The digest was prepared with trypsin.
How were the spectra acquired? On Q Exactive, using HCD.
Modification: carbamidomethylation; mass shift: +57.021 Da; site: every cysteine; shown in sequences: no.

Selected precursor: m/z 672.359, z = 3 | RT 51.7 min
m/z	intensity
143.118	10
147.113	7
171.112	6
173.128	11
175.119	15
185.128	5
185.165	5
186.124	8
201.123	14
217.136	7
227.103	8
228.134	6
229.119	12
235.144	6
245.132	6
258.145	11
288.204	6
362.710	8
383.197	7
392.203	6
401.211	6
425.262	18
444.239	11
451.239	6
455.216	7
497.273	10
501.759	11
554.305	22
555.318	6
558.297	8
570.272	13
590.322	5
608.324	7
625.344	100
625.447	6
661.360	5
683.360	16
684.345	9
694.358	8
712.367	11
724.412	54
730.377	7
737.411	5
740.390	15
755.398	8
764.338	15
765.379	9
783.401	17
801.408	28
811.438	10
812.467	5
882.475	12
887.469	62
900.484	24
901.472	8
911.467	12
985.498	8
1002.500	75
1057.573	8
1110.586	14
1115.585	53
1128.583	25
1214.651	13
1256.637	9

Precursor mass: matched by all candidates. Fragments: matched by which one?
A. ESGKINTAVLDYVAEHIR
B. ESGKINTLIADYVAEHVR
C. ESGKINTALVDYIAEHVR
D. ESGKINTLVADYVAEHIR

A. Tally of matched b and y ions: 20 for A, 3 for B, 13 for C and 14 for D.

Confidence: 0.99
Annotation:
- 143.118: AV-CO internal
- 171.112: AV internal
- 175.119: y1
- 186.124: GK internal
- 201.123: LD-CO internal
- 228.134: IN internal
- 229.119: LD internal
- 258.145: b5++
- 288.204: y2
- 362.710: y6++
- 392.203: b8-H2O++
- 401.211: b8++
- 425.262: y3
- 444.239: y7++
- 497.273: b5-H2O
- 501.759: y8++
- 554.305: y4
- 558.297: y9++
- 608.324: y5-NH3
- 625.344: y5
- 712.367: b7-H2O
- 724.412: y6
- 730.377: b7
- 783.401: b8-H2O
- 801.408: b8
- 882.475: b9-H2O
- 887.469: y7
- 900.484: b9
- 1002.500: y8
- 1110.586: b11-H2O
- 1115.585: y9
- 1128.583: b11
- 1214.651: y10